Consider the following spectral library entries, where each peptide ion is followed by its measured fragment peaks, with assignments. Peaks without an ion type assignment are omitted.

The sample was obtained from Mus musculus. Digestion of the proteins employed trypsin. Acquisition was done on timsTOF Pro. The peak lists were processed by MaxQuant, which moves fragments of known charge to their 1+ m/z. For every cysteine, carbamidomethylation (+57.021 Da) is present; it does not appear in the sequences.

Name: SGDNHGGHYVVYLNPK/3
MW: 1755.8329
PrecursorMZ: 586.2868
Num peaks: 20
244.165 8 y2
341.182 9 y3-NH3
358.209 10 y3
463.176 12 b9²⁺
471.289 6 y4
625.225 8 b7
634.356 42 y5
733.423 62 y6
734.296 24 a8
745.266 9 b8-NH3
762.292 100 b8
832.494 31 y7
835.403 9 y15²⁺
995.556 9 y8
996.423 17 a10
996.563 9 y8 iso1
1024.419 51 b10
1286.564 24 b12
1513.696 8 b14
1756.839 88 prec
Confidence: secure, 99%

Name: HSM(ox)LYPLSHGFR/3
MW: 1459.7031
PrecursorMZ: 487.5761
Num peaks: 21
225.098 3 b2
235.075 4 SM(ox) internal
354.123 4 b3-H2O
372.132 12 b3
379.208 28 y3
395.206 3 LSHG internal
421.218 9 b4-CH4SO
457.220 13 a4
485.219 66 b4
499.241 9 y4-NH3
516.267 49 y4
584.282 33 b5-CH4SO
603.298 87 y5
630.269 5 b5-H2O
639.323 3 PLSHGF internal
648.280 54 b5
716.382 35 y6
796.412 6 y7-NH3
813.434 100 y7
976.499 6 y8
1089.583 3 y9
Confidence: secure, 99%

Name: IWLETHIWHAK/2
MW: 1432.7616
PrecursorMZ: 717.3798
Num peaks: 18
272.174 23 a2
300.171 18 b2
355.209 14 y3
413.260 12 b3
481.241 10 LETH internal
502.756 18 y8-NH3²⁺
538.277 10 THIW internal
541.288 28 y4
780.404 31 b6
791.434 19 y6
892.476 21 y7
893.490 18 b7
1004.496 19 y8-NH3
1021.518 38 y8
1134.597 15 y9
1216.626 11 b9
1303.665 16 y10-NH3
1320.681 100 y10
Confidence: probable, 90%

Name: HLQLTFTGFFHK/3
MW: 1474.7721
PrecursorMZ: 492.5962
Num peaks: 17
223.156 9 a2
251.149 27 b2
266.160 17 y2-H2O
284.171 36 y2
288.167 10 b5-H2O²⁺
361.198 41 b3-H2O
362.178 10 b3-NH3
379.206 60 b3
431.237 26 y3
489.220 16 GFFH internal
565.345 19 a5
578.308 12 y4
593.338 76 b5
635.329 77 y5
722.397 26 b6-H2O
736.376 100 y6
883.440 15 y7
Confidence: secure, 99%

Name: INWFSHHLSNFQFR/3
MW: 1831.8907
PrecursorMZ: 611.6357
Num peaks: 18
211.108 5 b2-NH3
322.184 4 y2
349.152 4 SNF internal
414.209 5 b3
573.945 6 y13³⁺
597.309 5 y4
798.387 49 y6
911.474 23 y7
1048.530 52 y8
1185.587 30 y9
1255.599 5 y10-NH3
1272.622 57 y10
1402.675 5 y11-NH3
1419.688 97 y11
1587.738 16 y12-H2O
1605.770 100 y12
1702.780 23 y13-NH3
1719.809 95 y13
Confidence: secure, 99%